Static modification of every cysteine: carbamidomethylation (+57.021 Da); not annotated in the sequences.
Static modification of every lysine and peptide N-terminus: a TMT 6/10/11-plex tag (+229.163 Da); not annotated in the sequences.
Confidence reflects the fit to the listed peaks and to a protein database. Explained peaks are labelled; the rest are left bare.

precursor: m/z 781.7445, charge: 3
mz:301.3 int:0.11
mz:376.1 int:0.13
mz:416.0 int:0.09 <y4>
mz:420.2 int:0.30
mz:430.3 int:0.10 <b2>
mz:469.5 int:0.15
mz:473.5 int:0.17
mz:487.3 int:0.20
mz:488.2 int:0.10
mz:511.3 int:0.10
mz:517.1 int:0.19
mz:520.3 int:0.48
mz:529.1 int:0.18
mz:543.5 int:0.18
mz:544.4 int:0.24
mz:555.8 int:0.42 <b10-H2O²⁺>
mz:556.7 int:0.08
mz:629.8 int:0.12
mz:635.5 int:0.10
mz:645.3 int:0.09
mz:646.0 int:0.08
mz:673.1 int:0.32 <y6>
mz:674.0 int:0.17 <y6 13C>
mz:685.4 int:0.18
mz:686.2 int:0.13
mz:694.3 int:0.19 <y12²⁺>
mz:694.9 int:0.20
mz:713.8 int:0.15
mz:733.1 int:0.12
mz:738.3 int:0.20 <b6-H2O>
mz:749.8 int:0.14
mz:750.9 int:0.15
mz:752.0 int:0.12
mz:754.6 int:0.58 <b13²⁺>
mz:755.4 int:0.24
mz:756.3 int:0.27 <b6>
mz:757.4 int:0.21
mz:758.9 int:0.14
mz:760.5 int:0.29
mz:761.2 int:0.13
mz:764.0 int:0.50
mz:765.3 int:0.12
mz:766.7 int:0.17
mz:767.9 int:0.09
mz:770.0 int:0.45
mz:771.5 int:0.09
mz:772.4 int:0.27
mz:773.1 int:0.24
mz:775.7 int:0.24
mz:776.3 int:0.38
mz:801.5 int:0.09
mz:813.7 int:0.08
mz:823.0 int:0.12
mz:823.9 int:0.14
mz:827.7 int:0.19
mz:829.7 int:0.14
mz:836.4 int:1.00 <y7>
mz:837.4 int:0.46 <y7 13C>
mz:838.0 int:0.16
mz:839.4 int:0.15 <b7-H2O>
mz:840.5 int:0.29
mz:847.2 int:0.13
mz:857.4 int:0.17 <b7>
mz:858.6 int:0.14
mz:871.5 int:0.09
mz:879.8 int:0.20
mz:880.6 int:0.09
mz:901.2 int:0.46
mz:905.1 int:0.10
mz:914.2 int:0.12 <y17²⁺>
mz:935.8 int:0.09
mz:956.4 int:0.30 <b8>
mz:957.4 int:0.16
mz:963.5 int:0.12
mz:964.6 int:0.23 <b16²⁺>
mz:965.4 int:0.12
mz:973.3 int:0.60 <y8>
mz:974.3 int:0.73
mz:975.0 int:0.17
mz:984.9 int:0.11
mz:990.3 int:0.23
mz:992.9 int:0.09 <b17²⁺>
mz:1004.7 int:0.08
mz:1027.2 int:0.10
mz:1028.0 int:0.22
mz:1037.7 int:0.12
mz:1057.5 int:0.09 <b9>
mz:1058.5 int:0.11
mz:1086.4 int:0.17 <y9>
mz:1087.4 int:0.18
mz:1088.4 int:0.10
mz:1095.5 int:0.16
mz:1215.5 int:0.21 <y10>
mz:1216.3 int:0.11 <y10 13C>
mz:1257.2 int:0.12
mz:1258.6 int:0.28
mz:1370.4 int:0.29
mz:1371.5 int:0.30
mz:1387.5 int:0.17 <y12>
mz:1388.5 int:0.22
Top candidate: SLSPAATVTAELHYEQGSPR, probability 99%
Modified residues: only the fixed ones; Formula: C99[13C]4H164N27[15N]O34; Theoretical neutral mass: 2342.2069 Da; Precursor error: +2.0 ppm; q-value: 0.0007; Protein's organism: Mus musculus

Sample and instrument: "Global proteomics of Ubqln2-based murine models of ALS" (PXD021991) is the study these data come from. The study covers Homo sapiens and Mus musculus. Experimental condition: material: hippocampus; tmt channels: Ubqln2 knockout and wild type littermates mixed; method: TMT10-plex SPS-MS3, Orbitrap Fusion; fraction: 3. The digestion used trypsin. Fragmentation was carried out by CID. Fragments were measured at unit resolution, so match them within 0.5 m/z.